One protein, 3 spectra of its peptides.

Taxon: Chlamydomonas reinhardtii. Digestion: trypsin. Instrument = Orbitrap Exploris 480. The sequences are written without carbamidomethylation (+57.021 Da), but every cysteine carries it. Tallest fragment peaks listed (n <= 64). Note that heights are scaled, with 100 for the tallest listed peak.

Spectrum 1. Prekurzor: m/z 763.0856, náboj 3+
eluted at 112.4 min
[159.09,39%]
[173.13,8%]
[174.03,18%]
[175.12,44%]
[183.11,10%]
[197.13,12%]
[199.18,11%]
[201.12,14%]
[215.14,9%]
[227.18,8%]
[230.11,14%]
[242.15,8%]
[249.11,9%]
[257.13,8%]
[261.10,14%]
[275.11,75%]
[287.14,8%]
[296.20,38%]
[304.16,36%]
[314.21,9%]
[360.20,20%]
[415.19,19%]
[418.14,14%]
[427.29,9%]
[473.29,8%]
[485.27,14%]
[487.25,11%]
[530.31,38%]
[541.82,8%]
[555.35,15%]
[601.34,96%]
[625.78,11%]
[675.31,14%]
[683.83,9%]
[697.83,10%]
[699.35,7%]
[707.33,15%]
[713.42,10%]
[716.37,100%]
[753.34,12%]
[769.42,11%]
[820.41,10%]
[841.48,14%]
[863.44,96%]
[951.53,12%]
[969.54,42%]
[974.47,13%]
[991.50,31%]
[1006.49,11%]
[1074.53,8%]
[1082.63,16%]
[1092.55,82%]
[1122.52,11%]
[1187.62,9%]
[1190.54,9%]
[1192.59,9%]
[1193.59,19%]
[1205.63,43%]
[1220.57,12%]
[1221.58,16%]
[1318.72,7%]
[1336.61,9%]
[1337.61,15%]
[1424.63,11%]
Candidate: VTLLQSAQQILTQFDAGLGQR
Confidence: very strong
Fragment annotation:
[159.09,39%] unassigned
[173.13,8%] a2
[174.03,18%] unassigned
[175.12,44%] y1
[183.11,10%] b2-H2O
[197.13,12%] TL-H2O internal
[199.18,11%] LL-CO internal
[201.12,14%] b2
[215.14,9%] TL internal
[227.18,8%] LL internal
[230.11,14%] TQ internal
[242.15,8%] LQ internal
[249.11,9%] unassigned
[257.13,8%] QQ internal
[261.10,14%] unassigned
[275.11,75%] unassigned
[287.14,8%] QSA internal
[296.20,38%] b3-H2O
[304.16,36%] unassigned
[314.21,9%] b3
[360.20,20%] y3
[415.19,19%] QSAQ internal
[418.14,14%] unassigned
[427.29,9%] b4
[473.29,8%] y4
[485.27,14%] unassigned
[487.25,11%] y9-H2O^2+
[530.31,38%] y5
[541.82,8%] unassigned
[555.35,15%] b5
[601.34,96%] y6
[625.78,11%] unassigned
[675.31,14%] unassigned
[683.83,9%] unassigned
[697.83,10%] unassigned
[699.35,7%] y7-NH3
[707.33,15%] unassigned
[713.42,10%] b7
[716.37,100%] y7
[753.34,12%] unassigned
[769.42,11%] unassigned
[820.41,10%] unassigned
[841.48,14%] b8
[863.44,96%] y8
[951.53,12%] b9-H2O
[969.54,42%] b9
[974.47,13%] y9-NH3
[991.50,31%] y9
[1006.49,11%] unassigned
[1074.53,8%] y10-H2O
[1082.63,16%] b10
[1092.55,82%] y10
[1122.52,11%] unassigned
[1187.62,9%] y11-H2O
[1190.54,9%] unassigned
[1192.59,9%] unassigned
[1193.59,19%] unassigned
[1205.63,43%] y11
[1220.57,12%] unassigned
[1221.58,16%] unassigned
[1318.72,7%] y12
[1336.61,9%] unassigned
[1337.61,15%] unassigned
[1424.63,11%] unassigned

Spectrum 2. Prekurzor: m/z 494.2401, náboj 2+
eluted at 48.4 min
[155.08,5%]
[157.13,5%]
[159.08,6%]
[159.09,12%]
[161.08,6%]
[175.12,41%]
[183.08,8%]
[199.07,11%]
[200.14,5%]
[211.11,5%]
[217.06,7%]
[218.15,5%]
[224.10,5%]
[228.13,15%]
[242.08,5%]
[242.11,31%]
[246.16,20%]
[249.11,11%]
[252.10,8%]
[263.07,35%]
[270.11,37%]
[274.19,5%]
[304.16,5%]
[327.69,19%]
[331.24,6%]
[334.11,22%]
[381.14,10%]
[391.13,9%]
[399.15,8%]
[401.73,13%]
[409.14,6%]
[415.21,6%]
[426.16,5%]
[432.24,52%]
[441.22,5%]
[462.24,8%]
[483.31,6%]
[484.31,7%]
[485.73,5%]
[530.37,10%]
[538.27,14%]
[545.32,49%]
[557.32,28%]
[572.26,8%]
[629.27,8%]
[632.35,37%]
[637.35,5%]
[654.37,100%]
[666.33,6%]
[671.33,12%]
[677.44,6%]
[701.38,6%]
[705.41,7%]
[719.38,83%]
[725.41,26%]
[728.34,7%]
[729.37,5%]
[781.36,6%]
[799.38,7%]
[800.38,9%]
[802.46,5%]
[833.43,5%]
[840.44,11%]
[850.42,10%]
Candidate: M(+15.99)DAPPWVR
Confidence: very strong
Fragment annotation:
[155.08,5%] unassigned
[157.13,5%] unassigned
[159.08,6%] unassigned
[159.09,12%] imm W
[161.08,6%] unassigned
[175.12,41%] y1
[183.08,8%] unassigned
[199.07,11%] b2-CH4SO
[200.14,5%] unassigned
[211.11,5%] unassigned
[217.06,7%] unassigned
[218.15,5%] unassigned
[224.10,5%] unassigned
[228.13,15%] unassigned
[242.08,5%] unassigned
[242.11,31%] unassigned
[246.16,20%] unassigned
[249.11,11%] unassigned
[252.10,8%] unassigned
[263.07,35%] b2
[270.11,37%] b3-CH4SO
[274.19,5%] y2
[304.16,5%] unassigned
[327.69,19%] y5^2+
[331.24,6%] unassigned
[334.11,22%] b3
[381.14,10%] unassigned
[391.13,9%] unassigned
[399.15,8%] unassigned
[401.73,13%] unassigned
[409.14,6%] unassigned
[415.21,6%] unassigned
[426.16,5%] unassigned
[432.24,52%] unassigned
[441.22,5%] unassigned
[462.24,8%] parent-CH4SO^2+
[483.31,6%] unassigned
[484.31,7%] unassigned
[485.73,5%] unassigned
[530.37,10%] unassigned
[538.27,14%] unassigned
[545.32,49%] unassigned
[557.32,28%] y4
[572.26,8%] unassigned
[629.27,8%] unassigned
[632.35,37%] unassigned
[637.35,5%] y5-NH3
[654.37,100%] y5
[666.33,6%] unassigned
[671.33,12%] unassigned
[677.44,6%] unassigned
[701.38,6%] unassigned
[705.41,7%] unassigned
[719.38,83%] unassigned
[725.41,26%] y6
[728.34,7%] unassigned
[729.37,5%] unassigned
[781.36,6%] unassigned
[799.38,7%] unassigned
[800.38,9%] unassigned
[802.46,5%] unassigned
[833.43,5%] unassigned
[840.44,11%] y7
[850.42,10%] unassigned

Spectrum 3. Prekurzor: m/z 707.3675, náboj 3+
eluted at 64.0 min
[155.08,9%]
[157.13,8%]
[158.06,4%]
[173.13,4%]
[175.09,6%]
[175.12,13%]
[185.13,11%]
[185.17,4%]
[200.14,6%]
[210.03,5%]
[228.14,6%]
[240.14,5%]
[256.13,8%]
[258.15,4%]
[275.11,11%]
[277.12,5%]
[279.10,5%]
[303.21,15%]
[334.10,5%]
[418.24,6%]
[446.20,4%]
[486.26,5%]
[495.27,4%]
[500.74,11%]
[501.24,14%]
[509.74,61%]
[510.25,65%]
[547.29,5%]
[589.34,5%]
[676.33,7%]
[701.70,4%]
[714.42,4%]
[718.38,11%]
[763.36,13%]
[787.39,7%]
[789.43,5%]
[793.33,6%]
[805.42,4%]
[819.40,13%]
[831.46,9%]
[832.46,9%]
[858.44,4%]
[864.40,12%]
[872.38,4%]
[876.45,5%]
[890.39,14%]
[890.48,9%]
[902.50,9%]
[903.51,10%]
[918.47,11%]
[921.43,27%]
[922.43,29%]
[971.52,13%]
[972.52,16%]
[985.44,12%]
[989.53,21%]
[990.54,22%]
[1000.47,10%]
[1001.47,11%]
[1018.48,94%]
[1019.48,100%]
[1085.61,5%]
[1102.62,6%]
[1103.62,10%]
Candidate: IAEKFELASLPGTSEEDRK
Confidence: very strong
Fragment annotation:
[155.08,9%] PG internal
[157.13,8%] a2
[158.06,4%] unassigned
[173.13,4%] unassigned
[175.09,6%] unassigned
[175.12,13%] unassigned
[185.13,11%] b2
[185.17,4%] unassigned
[200.14,6%] unassigned
[210.03,5%] unassigned
[228.14,6%] unassigned
[240.14,5%] EK-H2O internal
[256.13,8%] PGT internal
[258.15,4%] EK internal
[275.11,11%] unassigned
[277.12,5%] FE internal
[279.10,5%] unassigned
[303.21,15%] y2
[334.10,5%] unassigned
[418.24,6%] y3
[446.20,4%] unassigned
[486.26,5%] b9-H2O^2+
[495.27,4%] b9^2+
[500.74,11%] y9-H2O^2+
[501.24,14%] unassigned
[509.74,61%] y9^2+
[510.25,65%] y9^2+ 13C
[547.29,5%] y4
[589.34,5%] b5
[676.33,7%] y5
[701.70,4%] unassigned
[714.42,4%] unassigned
[718.38,11%] b6
[763.36,13%] y6
[787.39,7%] unassigned
[789.43,5%] unassigned
[793.33,6%] unassigned
[805.42,4%] unassigned
[819.40,13%] unassigned
[831.46,9%] b7
[832.46,9%] b7 13C
[858.44,4%] unassigned
[864.40,12%] y7
[872.38,4%] unassigned
[876.45,5%] unassigned
[890.39,14%] unassigned
[890.48,9%] unassigned
[902.50,9%] b8
[903.51,10%] b8 13C
[918.47,11%] unassigned
[921.43,27%] y8
[922.43,29%] y8 13C
[971.52,13%] b9-H2O
[972.52,16%] b9-H2O 13C
[985.44,12%] unassigned
[989.53,21%] b9
[990.54,22%] b9 13C
[1000.47,10%] y9-H2O
[1001.47,11%] y9-H2O 13C
[1018.48,94%] y9
[1019.48,100%] y9 13C
[1085.61,5%] unassigned
[1102.62,6%] b10
[1103.62,10%] unassigned

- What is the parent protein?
  NADH:ubiquinone reductase (non-electrogenic) (CHLRE_05g232200v5, A0A2K3DS00).

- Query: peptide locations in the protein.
  IAEKFELASLPGTSEEDRK (291-309), VTLLQSAQQILTQFDAGLGQR (351-371), MDAPPWVR (558-565).

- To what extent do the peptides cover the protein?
  They cover 48 of 717 residues (7%).